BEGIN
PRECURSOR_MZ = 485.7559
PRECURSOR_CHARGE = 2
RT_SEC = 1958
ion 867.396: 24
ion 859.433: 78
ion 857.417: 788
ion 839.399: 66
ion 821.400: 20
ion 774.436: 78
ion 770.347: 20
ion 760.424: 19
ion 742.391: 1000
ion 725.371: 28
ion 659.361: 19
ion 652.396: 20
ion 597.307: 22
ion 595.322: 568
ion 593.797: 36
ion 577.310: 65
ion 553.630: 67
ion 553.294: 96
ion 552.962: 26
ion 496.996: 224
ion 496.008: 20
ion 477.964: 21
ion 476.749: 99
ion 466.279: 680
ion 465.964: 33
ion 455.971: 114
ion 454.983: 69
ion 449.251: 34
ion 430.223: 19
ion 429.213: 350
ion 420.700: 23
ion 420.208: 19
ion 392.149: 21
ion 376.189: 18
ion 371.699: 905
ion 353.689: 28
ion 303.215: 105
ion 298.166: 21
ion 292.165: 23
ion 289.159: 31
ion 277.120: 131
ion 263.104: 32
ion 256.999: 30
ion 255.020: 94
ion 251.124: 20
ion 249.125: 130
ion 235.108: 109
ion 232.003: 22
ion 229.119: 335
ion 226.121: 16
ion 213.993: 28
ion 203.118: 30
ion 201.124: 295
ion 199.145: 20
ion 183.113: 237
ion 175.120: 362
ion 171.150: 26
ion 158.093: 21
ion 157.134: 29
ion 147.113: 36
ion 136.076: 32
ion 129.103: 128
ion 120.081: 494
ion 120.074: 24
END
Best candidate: LDFEYKR
ID confidence: 99%
Elemental formula: C45H67N11O13 | Calculated mass: 969.4920 Da | Error: +5.4 ppm | Explained intensity: 79% | From protein: Protein Hook homolog 3 (HOOK3, Q86VS8) | Position in protein: 392-398 | Organism: Homo sapiens | Neutral mass: 969.497 Da | Order not shown by the fragments: none
Marked peaks:
ion	m/z
imm F	120.081
imm Y	136.076
y1-NH3	158.093
y1	175.120
a2	201.124
b2	229.119
internal DF-CO	235.108
internal FE-CO	249.125
internal DF	263.104
internal FE	277.120
y4-H2O^2	289.159
internal YK	292.165
y4^2	298.166
y2	303.215
y5^2	371.699
b3	376.189
internal DFE	392.149
y6-H2O^2	420.208
y6-NH3^2	420.700
y6^2	429.213
y3-NH3	449.251
y3	466.279
p-H2O^2	476.749
y4-H2O	577.310
y4	595.322
y5-NH3	725.371
y5	742.391
y6-H2O	839.399
y6	857.417

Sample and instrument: Sample origin: Homo sapiens. The peptides come from proteins digested with trypsin. Peptides were fragmented with HCD.